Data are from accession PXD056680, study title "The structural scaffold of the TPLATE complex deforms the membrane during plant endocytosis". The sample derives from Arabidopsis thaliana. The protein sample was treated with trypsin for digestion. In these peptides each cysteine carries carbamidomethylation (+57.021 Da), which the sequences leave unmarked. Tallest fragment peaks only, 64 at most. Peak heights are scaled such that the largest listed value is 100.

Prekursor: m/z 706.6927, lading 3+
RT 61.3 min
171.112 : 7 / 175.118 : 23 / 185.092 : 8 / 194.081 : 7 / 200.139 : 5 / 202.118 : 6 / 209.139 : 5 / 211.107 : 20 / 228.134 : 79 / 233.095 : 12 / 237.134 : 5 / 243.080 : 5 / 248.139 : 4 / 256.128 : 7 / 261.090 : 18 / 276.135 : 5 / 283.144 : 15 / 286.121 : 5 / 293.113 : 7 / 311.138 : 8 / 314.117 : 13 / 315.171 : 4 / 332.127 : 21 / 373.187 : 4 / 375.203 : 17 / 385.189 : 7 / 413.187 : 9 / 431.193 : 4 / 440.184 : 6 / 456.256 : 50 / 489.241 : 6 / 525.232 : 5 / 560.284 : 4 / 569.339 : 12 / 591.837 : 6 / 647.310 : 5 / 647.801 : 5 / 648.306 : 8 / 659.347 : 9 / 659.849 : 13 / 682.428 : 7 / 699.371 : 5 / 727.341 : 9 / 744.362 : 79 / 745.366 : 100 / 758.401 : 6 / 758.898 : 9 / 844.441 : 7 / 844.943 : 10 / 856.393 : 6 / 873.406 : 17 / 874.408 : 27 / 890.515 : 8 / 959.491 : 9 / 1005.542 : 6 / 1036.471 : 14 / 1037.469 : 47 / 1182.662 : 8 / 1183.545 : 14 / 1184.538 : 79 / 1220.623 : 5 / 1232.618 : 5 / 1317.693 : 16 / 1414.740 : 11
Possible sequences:
#1 EMAVATTPPSQDAHLLPPSR (firm, 99%)
Modified residues: none
Chemical formula: C91H148N26O30S
Precursor mass error: -0.6 ppm
Matched intensity: 30%
Bond coverage: 13 of 19
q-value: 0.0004
Order taken from the database: E1-M2, A5-T6, S10-Q11, A13-H14, P17-S19
Annotated peaks:
y1	175.118
a2	233.095
b2-18	243.080
b2	261.090
b3-18	314.117
b3	332.127
internal MAVA	373.187
b4-18	413.187
b4	431.193
y4	456.256
internal PPSQD	525.232
y5	569.339
y12(2+)	659.347
y12(2+) iso1	659.849
y6	682.428
y13-17(2+)	699.371
y14(2+)	758.401
y14(2+) iso1	758.898
y16(2+)	844.441
y16(2+) iso1	844.943
y8	890.515
y9	1005.542
y11	1220.623
y12	1317.693
y13	1414.740